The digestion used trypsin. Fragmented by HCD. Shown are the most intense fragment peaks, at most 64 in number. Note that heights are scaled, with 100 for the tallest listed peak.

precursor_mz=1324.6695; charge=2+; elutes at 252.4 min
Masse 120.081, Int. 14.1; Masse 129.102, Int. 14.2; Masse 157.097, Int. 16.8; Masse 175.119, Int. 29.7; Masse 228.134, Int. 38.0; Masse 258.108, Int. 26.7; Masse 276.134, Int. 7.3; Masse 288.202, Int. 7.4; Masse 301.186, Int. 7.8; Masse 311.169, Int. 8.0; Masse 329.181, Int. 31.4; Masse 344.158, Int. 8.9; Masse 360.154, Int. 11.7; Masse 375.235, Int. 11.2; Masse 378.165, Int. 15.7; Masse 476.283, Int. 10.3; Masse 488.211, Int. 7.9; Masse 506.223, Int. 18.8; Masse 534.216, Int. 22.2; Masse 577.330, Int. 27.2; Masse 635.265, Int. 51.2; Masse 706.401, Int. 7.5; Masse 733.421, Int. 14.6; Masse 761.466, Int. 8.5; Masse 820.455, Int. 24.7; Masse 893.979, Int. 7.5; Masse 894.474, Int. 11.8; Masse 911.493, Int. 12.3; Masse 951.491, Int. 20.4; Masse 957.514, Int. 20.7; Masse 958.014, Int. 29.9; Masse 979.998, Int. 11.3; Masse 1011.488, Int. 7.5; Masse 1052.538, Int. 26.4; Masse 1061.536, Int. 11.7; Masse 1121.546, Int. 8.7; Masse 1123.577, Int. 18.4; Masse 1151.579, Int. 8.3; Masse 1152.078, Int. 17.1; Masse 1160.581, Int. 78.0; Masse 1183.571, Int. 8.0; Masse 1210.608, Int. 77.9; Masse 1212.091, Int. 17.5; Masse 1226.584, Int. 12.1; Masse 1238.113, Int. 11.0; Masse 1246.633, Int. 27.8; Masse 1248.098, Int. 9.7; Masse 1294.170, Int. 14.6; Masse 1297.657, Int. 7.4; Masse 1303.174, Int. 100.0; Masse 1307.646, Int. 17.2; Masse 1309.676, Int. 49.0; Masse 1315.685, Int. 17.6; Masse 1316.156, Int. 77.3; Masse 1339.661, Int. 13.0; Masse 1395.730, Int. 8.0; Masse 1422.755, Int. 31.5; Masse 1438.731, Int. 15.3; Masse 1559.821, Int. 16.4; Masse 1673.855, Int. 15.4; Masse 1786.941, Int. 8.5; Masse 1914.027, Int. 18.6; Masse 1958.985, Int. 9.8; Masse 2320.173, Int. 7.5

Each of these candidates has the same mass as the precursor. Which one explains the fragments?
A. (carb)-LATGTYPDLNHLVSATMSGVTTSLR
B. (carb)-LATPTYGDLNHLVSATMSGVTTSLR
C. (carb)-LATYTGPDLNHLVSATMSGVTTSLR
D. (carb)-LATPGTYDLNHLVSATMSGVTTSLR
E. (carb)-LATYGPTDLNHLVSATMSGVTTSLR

The answer is B.

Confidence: 99%
Annotated peaks:
y1 +R 175.119
y2 +L 288.202
y3 +S 375.235
y4 +T 476.283
y5 +T 577.330
y7 +GV 733.421
y8 +S 820.455
y9 +M 951.491
y10 +T 1052.538
y11 +A 1123.577
y12 +S 1210.608
y13 +V 1309.676
y14 +L 1422.755
y15 +H 1559.821
y16 +N 1673.855
y17 +L 1786.941
y17 2+ 893.979
y19 +GD 1958.985
y19 2+ 979.998
y20 2+ +Y 1061.536
y22 +PT 2320.173
y22 2+ 1160.581
y24 2+ +AT 1246.633
b1 +(carb)-L 157.097
b2 +A 228.134
b3 +T 329.181
b11 1226.584
b12 +L 1339.661
b13 +V 1438.731
y22-H2O 2+ 1151.579
y22-NH3 2+ 1152.078
y24-NH3 2+ 1238.113
b3-H2O 311.169
a1 129.102
a3 301.186
precursor-NH3 2+ 1316.156
int. PTYGD 534.216
y17 2+ 13C 894.474